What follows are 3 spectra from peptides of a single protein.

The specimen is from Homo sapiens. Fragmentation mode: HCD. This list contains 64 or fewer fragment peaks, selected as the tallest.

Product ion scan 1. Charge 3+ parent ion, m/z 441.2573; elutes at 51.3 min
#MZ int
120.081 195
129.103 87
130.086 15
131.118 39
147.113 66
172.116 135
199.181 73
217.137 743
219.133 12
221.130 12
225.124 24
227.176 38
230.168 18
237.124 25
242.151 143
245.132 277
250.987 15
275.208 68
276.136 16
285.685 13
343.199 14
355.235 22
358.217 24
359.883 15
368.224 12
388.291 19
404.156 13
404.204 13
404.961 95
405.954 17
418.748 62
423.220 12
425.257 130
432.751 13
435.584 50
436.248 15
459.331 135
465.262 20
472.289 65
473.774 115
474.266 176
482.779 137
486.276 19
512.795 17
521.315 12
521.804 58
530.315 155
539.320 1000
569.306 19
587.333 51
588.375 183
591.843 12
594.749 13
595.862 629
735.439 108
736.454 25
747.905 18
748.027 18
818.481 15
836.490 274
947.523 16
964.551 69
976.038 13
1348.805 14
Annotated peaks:
147.11 → y1 +K
275.21 → y2 +K
388.29 → y3 +I
459.33 → y4 +A
230.17 → y4²⁺
588.38 → y5 +E
735.44 → y6 +F
368.22 → y6²⁺
836.49 → y7 +T
418.75 → y7²⁺
964.55 → y8 +Q
482.78 → y8²⁺
539.32 → y9²⁺ +L
359.88 → y9³⁺
595.86 → y10²⁺ +L
245.13 → b2 +ML
358.22 → b3 +L
486.28 → b4 +Q
129.10 → y1-H2O
130.09 → y1-NH3
285.69 → y5-H2O²⁺
818.48 → y7-H2O
947.52 → y8-NH3
473.77 → y8-H2O²⁺
474.27 → y8-NH3²⁺
530.32 → y9-H2O²⁺
217.14 → a2
435.58 → parent-NH3³⁺
199.18 → internal-LL-CO
227.18 → internal-LL
242.15 → internal-LQ
343.20 → internal-LQT
355.24 → internal-LLQ
120.08 → imm. F
Proposed sequence: MLLQTFEAIKK
Confidence: almost certain

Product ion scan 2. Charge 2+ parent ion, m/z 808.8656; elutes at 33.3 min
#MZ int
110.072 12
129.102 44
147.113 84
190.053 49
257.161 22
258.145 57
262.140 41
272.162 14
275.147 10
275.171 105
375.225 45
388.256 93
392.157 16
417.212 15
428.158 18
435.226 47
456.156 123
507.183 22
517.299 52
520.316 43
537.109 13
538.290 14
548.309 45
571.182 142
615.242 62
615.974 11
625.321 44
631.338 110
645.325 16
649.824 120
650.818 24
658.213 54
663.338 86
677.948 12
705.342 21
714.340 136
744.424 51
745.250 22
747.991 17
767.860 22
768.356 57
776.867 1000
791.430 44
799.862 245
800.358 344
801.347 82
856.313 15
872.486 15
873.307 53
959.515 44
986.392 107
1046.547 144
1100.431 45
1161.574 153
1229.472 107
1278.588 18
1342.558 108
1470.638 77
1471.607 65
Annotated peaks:
147.11 → y1 +K
275.17 → y2 +Q
388.26 → y3 +L
517.30 → y4 +E
631.34 → y5 +N
744.42 → y6 +L
872.49 → y7 +Q
959.52 → y8 +S
1046.55 → y9 +S
1161.57 → y10 +D
649.82 → y11²⁺ +H
714.34 → y12²⁺ +E
190.05 → b1 +[Acetyl]-M[Oxidation]
456.16 → b3 +EH
571.18 → b4 +D
658.21 → b5 +S
745.25 → b6 +S
873.31 → b7 +Q
986.39 → b8 +L
1100.43 → b9 +N
1229.47 → b10 +E
615.24 → b10²⁺
1342.56 → b11 +L
129.10 → y1-H2O
257.16 → y2-H2O
258.15 → y2-NH3
705.34 → y12-H2O²⁺
392.16 → b3-CH4SO
507.18 → b4-CH4SO
428.16 → a3
776.87 → parent-CH4SO²⁺
799.86 → parent-H2O²⁺
800.36 → parent-NH3²⁺
110.07 → imm. H
Proposed sequence: [Acetyl]-M[Oxidation]EHDSSQLNELQK
Confidence: almost certain

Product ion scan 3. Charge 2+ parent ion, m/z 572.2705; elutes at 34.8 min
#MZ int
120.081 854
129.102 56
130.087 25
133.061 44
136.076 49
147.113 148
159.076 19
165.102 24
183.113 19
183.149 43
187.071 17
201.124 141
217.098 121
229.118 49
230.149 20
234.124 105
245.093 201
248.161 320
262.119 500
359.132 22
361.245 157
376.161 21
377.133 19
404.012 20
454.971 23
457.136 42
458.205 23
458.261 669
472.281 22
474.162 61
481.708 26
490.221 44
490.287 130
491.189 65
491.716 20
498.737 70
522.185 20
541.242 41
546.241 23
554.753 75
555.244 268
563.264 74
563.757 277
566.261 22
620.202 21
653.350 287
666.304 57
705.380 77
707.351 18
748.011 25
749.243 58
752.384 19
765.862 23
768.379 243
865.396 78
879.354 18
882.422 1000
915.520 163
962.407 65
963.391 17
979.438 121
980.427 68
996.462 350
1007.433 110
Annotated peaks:
147.11 → y1 +K
248.16 → y2 +T
361.25 → y3 +I
490.29 → y4 +E
653.35 → y5 +Y
768.38 → y6 +D
882.42 → y7 +N
996.46 → y8 +N
498.74 → y8²⁺
262.12 → b2 +FN
376.16 → b3 +N
491.19 → b4 +D
129.10 → y1-H2O
130.09 → y1-NH3
230.15 → y2-H2O
472.28 → y4-H2O
865.40 → y7-NH3
979.44 → y8-NH3
490.22 → y8-NH3²⁺
245.09 → b2-NH3
359.13 → b3-NH3
474.16 → b4-NH3
879.35 → b7-NH3
234.12 → a2
563.26 → parent-H2O²⁺
563.76 → parent-NH3²⁺
522.19 → internal-NDYE
120.08 → imm. F
136.08 → imm. Y
Proposed sequence: FNNDYEITK
Confidence: almost certain

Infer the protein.
Coiled-coil domain-containing protein 172 (CCDC172, P0C7W6).

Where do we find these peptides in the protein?
MLLQTFEAIKK (89-99), FNNDYEITK (115-123), MEHDSSQLNELQK (154-166).

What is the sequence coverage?
33 of 258 residues; coverage 13%.